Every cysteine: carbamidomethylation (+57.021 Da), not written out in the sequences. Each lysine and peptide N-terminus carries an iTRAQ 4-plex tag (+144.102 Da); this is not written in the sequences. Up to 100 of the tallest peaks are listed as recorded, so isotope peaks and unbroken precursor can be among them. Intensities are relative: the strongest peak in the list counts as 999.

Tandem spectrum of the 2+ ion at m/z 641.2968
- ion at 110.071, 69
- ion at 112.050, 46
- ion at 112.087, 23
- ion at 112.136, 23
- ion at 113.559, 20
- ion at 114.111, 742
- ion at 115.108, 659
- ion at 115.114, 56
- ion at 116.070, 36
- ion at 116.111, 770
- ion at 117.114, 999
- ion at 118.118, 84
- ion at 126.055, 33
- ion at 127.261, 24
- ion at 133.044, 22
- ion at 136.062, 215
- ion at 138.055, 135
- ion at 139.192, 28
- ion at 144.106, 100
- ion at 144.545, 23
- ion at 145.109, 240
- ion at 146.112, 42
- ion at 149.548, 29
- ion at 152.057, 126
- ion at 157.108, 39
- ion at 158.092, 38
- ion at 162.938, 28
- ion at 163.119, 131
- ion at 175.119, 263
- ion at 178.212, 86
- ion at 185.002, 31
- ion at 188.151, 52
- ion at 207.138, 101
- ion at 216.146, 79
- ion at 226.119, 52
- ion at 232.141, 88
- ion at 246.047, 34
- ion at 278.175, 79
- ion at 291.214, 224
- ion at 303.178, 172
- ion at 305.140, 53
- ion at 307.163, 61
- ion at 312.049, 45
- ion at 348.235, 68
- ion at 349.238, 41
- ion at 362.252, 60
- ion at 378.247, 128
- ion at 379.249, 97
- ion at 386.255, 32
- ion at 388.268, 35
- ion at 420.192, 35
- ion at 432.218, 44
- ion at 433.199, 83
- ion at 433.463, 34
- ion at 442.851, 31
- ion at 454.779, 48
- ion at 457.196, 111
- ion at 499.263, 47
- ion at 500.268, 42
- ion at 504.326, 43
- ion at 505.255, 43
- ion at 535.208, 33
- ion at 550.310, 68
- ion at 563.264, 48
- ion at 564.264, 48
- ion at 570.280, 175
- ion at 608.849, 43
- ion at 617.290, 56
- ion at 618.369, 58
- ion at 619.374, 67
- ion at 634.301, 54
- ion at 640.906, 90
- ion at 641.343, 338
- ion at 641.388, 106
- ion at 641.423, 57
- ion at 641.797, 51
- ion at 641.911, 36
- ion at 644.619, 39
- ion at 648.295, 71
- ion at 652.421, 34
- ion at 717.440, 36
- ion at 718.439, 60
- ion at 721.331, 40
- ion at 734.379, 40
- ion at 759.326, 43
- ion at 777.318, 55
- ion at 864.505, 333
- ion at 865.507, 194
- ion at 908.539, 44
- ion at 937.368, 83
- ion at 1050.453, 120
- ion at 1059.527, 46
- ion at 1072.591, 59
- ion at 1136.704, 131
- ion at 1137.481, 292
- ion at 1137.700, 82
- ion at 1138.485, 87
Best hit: SLCESEEQR
ID confidence: 99%
Modified residues: only the fixed ones | Molecular formula: C47[13C]3H84N15[15N]O21S | Monoisotopic mass: 1280.5789 Da | Precursor mass error: +0.1 ppm | Share of listed intensity explained: 45% | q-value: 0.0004 | Source protein: B box and SPRY domain-containing protein (Bspry, Q80YW5) | Protein positions: 167-175 | Residues whose order the peaks leave open: none
Assignments: tag reporter (117.114), tag reporter (116.111), tag reporter (114.111), tag reporter (115.108), y1 (175.119), tag ion (145.109), y2 (303.178), y8 (1050.453), b1 (232.141), tag reporter iso1 (118.118), y7 (937.368), y5 (648.295), tag reporter (115.114), b4 (634.301), y3 (432.218), b3 (505.255), y6-H2O (759.326), tag ion iso1 (146.112), b5 (721.331), y1-H2O (157.108), y1-NH3 (158.092), imm. R-NH3 (112.087), imm. C(cam) (133.044)

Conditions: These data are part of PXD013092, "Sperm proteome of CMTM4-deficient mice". The material is from Mus musculus. Recorded for this sample: material: sperm; itraq mix: Cmtm4 knockout and wild type. The protein sample was treated with trypsin for digestion. Mass spectrometer used: Q Exactive.